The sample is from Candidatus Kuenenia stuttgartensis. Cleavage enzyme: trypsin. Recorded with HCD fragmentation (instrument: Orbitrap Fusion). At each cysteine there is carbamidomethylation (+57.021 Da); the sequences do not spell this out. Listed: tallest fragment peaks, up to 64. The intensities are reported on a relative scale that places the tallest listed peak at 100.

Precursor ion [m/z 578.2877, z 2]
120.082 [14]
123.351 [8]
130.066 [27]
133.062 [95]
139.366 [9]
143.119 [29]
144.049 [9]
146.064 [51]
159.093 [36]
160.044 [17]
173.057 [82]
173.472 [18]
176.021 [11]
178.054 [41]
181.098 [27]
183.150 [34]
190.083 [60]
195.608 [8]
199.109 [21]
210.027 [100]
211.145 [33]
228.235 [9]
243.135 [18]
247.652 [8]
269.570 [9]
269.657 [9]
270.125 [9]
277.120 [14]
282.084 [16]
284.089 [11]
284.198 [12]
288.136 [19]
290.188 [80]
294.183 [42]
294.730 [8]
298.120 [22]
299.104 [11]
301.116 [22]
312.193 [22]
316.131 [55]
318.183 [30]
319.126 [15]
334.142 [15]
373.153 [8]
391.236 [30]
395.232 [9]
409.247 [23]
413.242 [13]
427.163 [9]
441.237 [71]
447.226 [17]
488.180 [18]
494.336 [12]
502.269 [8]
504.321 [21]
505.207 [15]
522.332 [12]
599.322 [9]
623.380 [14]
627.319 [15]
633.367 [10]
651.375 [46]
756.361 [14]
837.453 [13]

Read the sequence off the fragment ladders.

Precursor neutral mass is 1154.561 Da (m/z 578.2877, charge state 2+).

Reading the y ions from the C-terminus, with water plus a proton (19.018) as the start:
y1 133.062: +114.044 = N
y2 190.083: +57.021 = G
y3 319.126: +129.043 = E
y4 505.207: +186.081 = W
Gap between the last y ion and the whole peptide (MH+): 650.36 = a gap of unknown composition

b series (read from the N-terminus; start 1.007, a proton):
b2 211.145: +210.138 = a gap consistent with L/I + P
b4 409.247: +198.102 = a gap consistent with P + T
b5 522.332: +113.085 = L/I
b6 651.375: +129.043 = E
b7 837.453: +186.078 = W
Step from the last b ion to MH+ less water: 300.10 = a gap consistent with H + Y, or N + W

Partial sequence: [210.138][198.102]LEWEGN. Leu and Ile weigh the same, so both are written L.

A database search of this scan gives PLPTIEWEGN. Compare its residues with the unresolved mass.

210.138 Da is PL, whose residues add up to 210.137.
198.102 Da is PT, whose residues add up to 198.100.
Calculated mass 1154.561 Da; observed 1154.561 Da.

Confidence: confident
Assignments: 133.062 [y1], 159.093 [immonium W], 173.057 [y2-NH3], 181.098 [int. PT-H2O], 183.150 [a2], 190.083 [y2], 199.109 [int. PT], 211.145 [b2], 243.135 [int. IE], 288.136 [int. EW-CO], 290.188 [b3-H2O], 294.183 [int. LPT-H2O], 298.120 [int. EW-H2O], 301.116 [y3-H2O], 312.193 [int. LPT], 316.131 [int. EW], 319.126 [y3], 373.153 [int. WEG], 391.236 [b4-H2O], 409.247 [b4], 441.237 [int. PTIE], 488.180 [y4-NH3], 494.336 [a5], 504.321 [b5-H2O], 505.207 [y4], 522.332 [b5], 623.380 [a6], 627.319 [int. PTIEW], 633.367 [b6-H2O], 651.375 [b6], 756.361 [int. PTIEWE], 837.453 [b7]